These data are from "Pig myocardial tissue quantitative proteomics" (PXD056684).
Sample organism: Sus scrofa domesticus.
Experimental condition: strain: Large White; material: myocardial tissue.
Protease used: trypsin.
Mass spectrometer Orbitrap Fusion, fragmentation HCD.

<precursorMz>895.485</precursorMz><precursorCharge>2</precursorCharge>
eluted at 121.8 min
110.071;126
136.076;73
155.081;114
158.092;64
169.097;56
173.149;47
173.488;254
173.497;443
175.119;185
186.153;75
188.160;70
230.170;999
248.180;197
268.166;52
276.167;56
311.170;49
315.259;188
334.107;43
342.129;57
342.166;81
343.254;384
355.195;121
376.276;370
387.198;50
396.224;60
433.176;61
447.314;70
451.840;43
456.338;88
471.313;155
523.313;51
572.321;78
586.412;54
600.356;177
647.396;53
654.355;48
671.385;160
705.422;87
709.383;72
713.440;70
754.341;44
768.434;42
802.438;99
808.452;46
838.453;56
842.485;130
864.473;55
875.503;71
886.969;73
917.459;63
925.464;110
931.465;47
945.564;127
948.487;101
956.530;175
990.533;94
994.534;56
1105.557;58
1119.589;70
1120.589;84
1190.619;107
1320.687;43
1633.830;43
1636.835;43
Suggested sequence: [+229.1629]-LQELENYPGIQTR - 0.99
Monoisotopic mass: 1788.9573 Da | Backbone bonds with an ion: 9 of 12 | Source protein: Dehydrogenase/reductase SDR family member 6 (BDH2, A0A8D1NLI5) | Location: 43-55 | Taxon: Sus scrofa | Stretches of unproven order: P8-Q11
Fragment annotation: 175.12 (y1+); 276.17 (y2+); 671.39 (y6+); 948.49 (y8+); 1190.62 (y10+); 343.25 (b1+); 471.31 (b2+); 600.36 (b3+); 713.44 (b4+); 842.49 (b5+); 956.53 (b6+); 1119.59 (b7+); 158.09 (y1-NH3+); 387.20 (y3-NH3+); 654.36 (y6-NH3+); 931.47 (y8-NH3+); 315.26 (a1+); 886.97 (precursor-NH3++); 268.17 (int(PGI)); 396.22 (int(PGIQ)); 136.08 (immonium Y); 230.17 (intact tag); 1120.59 (b7+ isotope)
Another precursor seems to contribute: [+229.1629]-ILAC[+57.0215]DDLDEAAK[+229.1629], charge 2, m/z 896.48; its peaks: 376.28 (y1+); 447.31 (y2+); 456.34 (b2+); 647.40 (y4+); 802.44 (b5+); 875.50 (y6+); 917.46 (b6+); 990.53 (y7+); 1105.56 (y8+)